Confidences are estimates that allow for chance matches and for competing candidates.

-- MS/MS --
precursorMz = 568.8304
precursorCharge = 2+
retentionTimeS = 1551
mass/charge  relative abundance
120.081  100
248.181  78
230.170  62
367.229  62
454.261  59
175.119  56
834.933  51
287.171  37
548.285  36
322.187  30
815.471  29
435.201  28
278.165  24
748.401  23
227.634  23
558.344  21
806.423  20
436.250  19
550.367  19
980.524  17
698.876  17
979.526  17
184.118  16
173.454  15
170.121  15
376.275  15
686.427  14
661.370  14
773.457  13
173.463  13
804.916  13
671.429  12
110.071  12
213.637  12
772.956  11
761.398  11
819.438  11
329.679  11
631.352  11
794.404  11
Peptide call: (+229.16)-ITIEEFR (75%); (+229.16)-LTLEEFR (10%); (+229.16)-LTIEEFR (10%)
Leucine and isoleucine cannot be told apart here.
Fragment ions (first sequence): 120.081 = imm. F, 230.170 = intact tag, 175.119 = y1, 322.187 = y2, 815.471 = b5, 686.427 = b4, 794.404 = y6

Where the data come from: This sample is of Homo sapiens origin. Recorded for this sample: material: sperm from semen; clinical group: normal. Protein digestion was performed with trypsin. Mass spectrometer: Orbitrap Fusion. Fragmentation method: HCD.